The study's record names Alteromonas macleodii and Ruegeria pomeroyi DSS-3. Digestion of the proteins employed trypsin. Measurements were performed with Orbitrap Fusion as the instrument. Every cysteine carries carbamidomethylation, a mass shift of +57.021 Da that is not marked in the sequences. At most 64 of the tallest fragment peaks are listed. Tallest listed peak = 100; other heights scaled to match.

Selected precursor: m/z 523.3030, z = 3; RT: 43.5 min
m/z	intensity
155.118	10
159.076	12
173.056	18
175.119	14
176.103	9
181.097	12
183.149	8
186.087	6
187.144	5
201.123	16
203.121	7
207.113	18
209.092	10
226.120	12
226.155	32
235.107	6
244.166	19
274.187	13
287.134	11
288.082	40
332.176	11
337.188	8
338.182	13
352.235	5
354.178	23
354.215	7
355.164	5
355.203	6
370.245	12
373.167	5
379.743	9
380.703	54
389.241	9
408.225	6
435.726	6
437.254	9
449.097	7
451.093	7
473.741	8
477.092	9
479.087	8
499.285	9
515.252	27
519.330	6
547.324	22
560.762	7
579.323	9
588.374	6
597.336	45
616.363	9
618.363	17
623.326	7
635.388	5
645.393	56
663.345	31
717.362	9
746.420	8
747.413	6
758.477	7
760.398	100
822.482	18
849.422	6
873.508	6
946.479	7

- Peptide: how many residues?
  A total of 14 residues.

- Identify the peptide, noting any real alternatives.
  1) [-17.0265]-QPKPIAQPKPQQPK	0.99

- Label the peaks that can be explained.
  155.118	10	n/a
159.076	12	n/a
173.056	18	n/a
175.119	14	n/a
176.103	9	n/a
181.097	12	a2
183.149	8	n/a
186.087	6	n/a
187.144	5	n/a
201.123	16	n/a
203.121	7	n/a
207.113	18	n/a
209.092	10	b2
226.120	12	n/a
226.155	32	y2-H2O
235.107	6	n/a
244.166	19	y2
274.187	13	n/a
287.134	11	n/a
288.082	40	n/a
332.176	11	n/a
337.188	8	b3
338.182	13	n/a
352.235	5	n/a
354.178	23	n/a
354.215	7	y3-H2O
355.164	5	n/a
355.203	6	n/a
370.245	12	n/a
373.167	5	n/a
379.743	9	n/a
380.703	54	n/a
389.241	9	n/a
408.225	6	n/a
435.726	6	n/a
437.254	9	n/a
449.097	7	n/a
451.093	7	n/a
473.741	8	n/a
477.092	9	n/a
479.087	8	n/a
499.285	9	n/a
515.252	27	n/a
519.330	6	a5
547.324	22	b5
560.762	7	n/a
579.323	9	n/a
588.374	6	n/a
597.336	45	y5
616.363	9	y11 2+
618.363	17	b6
623.326	7	n/a
635.388	5	n/a
645.393	56	n/a
663.345	31	n/a
717.362	9	n/a
746.420	8	b7
747.413	6	n/a
758.477	7	n/a
760.398	100	n/a
822.482	18	y7
849.422	6	n/a
873.508	6	n/a
946.479	7	n/a

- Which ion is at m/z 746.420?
  The identity of the m/z 746.420 peak is b7: the first 7 residues (QPKPIAQ), charge 1+.

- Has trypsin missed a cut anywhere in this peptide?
  Count: 0.